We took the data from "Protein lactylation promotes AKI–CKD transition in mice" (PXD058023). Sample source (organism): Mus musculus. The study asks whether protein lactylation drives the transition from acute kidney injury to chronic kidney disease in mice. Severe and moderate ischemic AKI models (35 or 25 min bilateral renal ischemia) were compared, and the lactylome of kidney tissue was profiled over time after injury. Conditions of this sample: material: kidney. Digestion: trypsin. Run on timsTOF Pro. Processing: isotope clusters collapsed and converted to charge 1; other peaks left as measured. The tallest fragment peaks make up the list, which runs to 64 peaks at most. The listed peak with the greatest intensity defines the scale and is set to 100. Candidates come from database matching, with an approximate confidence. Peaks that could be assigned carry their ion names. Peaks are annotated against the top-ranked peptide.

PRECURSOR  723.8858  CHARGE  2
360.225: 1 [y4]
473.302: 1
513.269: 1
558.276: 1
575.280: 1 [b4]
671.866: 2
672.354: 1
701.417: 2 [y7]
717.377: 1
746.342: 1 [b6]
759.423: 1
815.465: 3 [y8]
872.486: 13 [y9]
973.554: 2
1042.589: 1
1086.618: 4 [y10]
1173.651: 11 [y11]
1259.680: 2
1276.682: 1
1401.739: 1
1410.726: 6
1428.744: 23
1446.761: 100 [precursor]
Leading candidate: WSSK[+86.0368]GNDIIAAAK - 90%
Theoretical neutral mass: 1445.7514 Da | Mass error: +3.9 ppm | Intensity explained: 75% | Bond coverage: 6 of 12 | Protein: Vinculin (Vcl, Q64727) | Organism: Mus musculus | Order taken from the database: W1-S2, D7-I9, A10-K13